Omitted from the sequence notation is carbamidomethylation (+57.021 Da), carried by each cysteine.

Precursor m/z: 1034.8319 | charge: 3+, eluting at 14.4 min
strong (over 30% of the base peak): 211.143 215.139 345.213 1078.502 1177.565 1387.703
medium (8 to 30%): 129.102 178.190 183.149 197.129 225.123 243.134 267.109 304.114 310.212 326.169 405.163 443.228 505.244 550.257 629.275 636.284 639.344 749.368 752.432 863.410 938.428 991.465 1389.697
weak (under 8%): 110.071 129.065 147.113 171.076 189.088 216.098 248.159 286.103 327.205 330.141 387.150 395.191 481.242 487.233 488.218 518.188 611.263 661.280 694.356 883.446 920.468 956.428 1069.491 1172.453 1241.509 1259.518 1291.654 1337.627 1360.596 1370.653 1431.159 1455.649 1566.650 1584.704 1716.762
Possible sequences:
1. EITSDTMEQSIHETIPLVSQNIMCPTK [high]
Molecular formula: C130H216N34O47S3; Calculated mass: 3101.4719 Da; Backbone bonds with an ion: 12 of 26; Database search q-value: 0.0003; Precursor neutral mass: 3101.474 Da
Fragment ions:
immonium H 110.07
y1-H2O 129.10
y1 147.11
int(TS-H2O) 171.08
int(IP-CO) 183.15
int(TS) 189.09
int(IP) 211.14
a2 215.14
int(QS) 216.10
b2-H2O 225.12
b2 243.13
y2 248.16
int(HE) 267.11
int(TSD-H2O) 286.10
int(TSD) 304.11
int(PLV) 310.21
b3-H2O 326.17
y3-H2O 327.21
int(SQN) 330.14
y3 345.21
int(IMC) 405.16
int(IHET) 481.24
y4-H2O 487.23
y4-NH3 488.22
y4 505.24
b6-H2O 629.28
y5 636.28
int(PLVSQN) 639.34
y12^2 694.36
y6 749.37
y7 863.41
y8 991.47
y9 1078.50
y10 1177.57
y12 1387.70

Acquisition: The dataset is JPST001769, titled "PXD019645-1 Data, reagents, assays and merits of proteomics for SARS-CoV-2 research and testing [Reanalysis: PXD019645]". The protein sample was treated with trypsin for digestion. Instrument for these spectra: Orbitrap Fusion Lumos.